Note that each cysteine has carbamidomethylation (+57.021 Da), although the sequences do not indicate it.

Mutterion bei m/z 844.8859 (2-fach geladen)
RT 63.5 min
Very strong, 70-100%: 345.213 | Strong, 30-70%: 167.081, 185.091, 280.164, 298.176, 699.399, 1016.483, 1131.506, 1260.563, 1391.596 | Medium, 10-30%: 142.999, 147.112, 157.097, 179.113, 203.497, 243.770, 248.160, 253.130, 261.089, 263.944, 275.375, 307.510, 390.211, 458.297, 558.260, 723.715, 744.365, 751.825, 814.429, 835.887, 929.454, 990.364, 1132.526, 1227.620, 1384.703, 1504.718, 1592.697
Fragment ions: 147.112 y1 | 157.097 a2 | 167.081 b2-H2O | 185.091 b2 | 248.160 y2 | 261.089 int(ME) | 280.164 b3-H2O | 298.176 b3 | 345.213 y3 | 458.297 y4 | 558.260 b5 | 699.399 y7 | 814.429 y8 | 835.887 p-H2O++ | 929.454 y9 | 990.364 b9 | 1016.483 y10 | 1131.506 y11 | 1260.563 y12 | 1391.596 y13
Putative peptide: PSLMEDSDDGPSLPTK, 0.99
PTMs: none | Calculated mass: 1687.7611 Da | Backbone bonds with an ion: 12 of 15 | Protein: Protein RER1 (RER1, O15258) | Protein positions: 89-104 | Taxon: Homo sapiens | Measured neutral mass: 1687.757 Da | Peptide ends: one end was not made by the enzyme

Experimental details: The sample comes from Homo sapiens. Conditions of this sample: material: retinal pigment epithelium, organelle-enriched fraction; clinical group: early AMD (Minnesota Grading System stage 2). Protease used: trypsin. Note that the instrument was Orbitrap Fusion Lumos.